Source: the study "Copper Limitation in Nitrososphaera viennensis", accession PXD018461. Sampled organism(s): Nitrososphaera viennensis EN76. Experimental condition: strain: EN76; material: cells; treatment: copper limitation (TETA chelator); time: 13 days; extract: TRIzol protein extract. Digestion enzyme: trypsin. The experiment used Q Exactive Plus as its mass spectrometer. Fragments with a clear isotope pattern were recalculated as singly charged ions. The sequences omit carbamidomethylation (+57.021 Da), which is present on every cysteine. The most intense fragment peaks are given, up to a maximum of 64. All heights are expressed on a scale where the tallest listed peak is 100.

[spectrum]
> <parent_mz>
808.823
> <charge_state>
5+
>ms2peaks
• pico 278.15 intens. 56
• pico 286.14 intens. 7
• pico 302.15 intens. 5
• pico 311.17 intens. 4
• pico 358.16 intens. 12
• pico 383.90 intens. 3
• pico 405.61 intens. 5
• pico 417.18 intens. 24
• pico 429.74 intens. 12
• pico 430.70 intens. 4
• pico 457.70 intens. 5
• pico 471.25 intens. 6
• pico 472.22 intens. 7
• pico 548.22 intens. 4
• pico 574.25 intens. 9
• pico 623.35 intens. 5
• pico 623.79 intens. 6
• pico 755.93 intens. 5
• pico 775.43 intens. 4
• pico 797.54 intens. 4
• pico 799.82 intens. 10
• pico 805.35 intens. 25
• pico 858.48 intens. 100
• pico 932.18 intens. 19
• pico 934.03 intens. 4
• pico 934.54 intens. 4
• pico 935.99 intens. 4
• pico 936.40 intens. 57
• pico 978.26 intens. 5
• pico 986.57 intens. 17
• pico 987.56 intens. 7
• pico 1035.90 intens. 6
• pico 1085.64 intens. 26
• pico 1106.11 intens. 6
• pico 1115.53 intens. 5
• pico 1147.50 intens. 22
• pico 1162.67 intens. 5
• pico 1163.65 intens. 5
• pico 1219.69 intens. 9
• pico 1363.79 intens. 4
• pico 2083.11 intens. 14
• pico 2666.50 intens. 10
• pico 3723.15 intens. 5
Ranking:
- MGLDMKEMPNVEEVIIKTDTKEFYLVKPQIIEMK [0.90]
Formula: C181H299N41O54S4 | Explained intensity: 80% | Backbone bonds with an ion: 15 of 33 | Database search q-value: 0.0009 | Source protein: Nascent polypeptide-associated complex protein (nac, A0A060HKS4) | Organism: Nitrososphaera viennensis | Residues whose order the peaks leave open: M1-L3, K6-E7, P9-N10, E12-I15, T18-D19, T20-L25, P28-E32, M33-K34
Assigned peaks:
* 278.15 = y2
* 858.48 = y7
* 429.74 = y7++
* 986.57 = y8
* 1085.64 = y9
* 934.03 = y15++
* 2083.11 = y17
* 1106.11 = y18++
* 1162.67 = y19++
* 775.43 = y19+++
* 932.18 = y23+++
* 302.15 = b3
* 417.18 = b4
* 548.22 = b5
* 805.35 = b7
* 936.40 = b8
* 1147.50 = b10
* 574.25 = b10++
* 623.79 = b11++
* 286.14 = int GLD
* 311.17 = int PNV
* 358.16 = int VEE
* 471.25 = int EEVI